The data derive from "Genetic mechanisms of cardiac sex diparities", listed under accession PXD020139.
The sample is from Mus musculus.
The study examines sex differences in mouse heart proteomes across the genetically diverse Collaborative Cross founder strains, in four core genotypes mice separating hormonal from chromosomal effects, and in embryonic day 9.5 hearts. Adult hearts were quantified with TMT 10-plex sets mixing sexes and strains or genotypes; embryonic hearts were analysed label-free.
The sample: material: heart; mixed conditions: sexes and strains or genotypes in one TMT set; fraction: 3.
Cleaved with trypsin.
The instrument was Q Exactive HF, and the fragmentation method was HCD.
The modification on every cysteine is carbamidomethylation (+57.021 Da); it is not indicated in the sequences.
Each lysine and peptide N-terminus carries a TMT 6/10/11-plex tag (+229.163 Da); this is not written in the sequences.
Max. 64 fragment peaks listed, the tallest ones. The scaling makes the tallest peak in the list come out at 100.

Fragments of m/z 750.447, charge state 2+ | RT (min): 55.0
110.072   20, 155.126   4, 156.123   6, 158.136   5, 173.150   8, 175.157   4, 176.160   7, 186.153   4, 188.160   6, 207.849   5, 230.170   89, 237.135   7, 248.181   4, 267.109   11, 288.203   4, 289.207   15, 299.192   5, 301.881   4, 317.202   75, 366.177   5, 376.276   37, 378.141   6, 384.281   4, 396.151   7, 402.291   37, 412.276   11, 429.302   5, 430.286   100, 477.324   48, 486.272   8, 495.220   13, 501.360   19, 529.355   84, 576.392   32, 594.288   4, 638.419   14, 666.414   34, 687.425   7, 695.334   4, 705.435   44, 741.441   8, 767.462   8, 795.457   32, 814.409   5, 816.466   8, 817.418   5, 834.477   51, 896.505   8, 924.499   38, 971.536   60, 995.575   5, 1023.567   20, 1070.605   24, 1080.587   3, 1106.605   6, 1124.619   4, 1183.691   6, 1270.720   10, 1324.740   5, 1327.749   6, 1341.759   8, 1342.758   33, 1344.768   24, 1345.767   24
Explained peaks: 376.276 y1 +K, 477.324 y2 +T, 576.392 y3 +V, 705.435 y4 +E, 834.477 y5 +E, 971.536 y6 +H, 486.272 y6 2+, 1070.605 y7 +V, 1183.691 y8 +I, 317.202 b1 +S, 430.286 b2 +I, 529.355 b3 +V, 666.414 b4 +H, 795.457 b5 +E, 924.499 b6 +E, 1023.567 b7 +V, 1124.619 b8 +T, 687.425 y4-H2O, 816.466 y5-H2O, 412.276 b2-H2O, 1106.605 b8-H2O, 289.207 a1, 402.291 a2, 501.360 a3, 638.419 a4, 767.462 a5, 896.505 a6, 995.575 a7, 741.441 precursor-H2O 2+, 237.135 int VH, 267.109 int HE, 366.177 int VHE, 378.141 int HEE-H2O, 396.151 int HEE, 495.220 int VHEE, 110.072 immonium H, 230.170 cleaved tag
Proposed sequence: SIVHEEVTK
Est. probability: 0.99
Mods: only the fixed ones
Chemical formula: C61[13C]8H116N14[15N]2O20
Bond coverage: 8 of 8
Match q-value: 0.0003
Taxon: Mus musculus
Residues the ladder does not order: none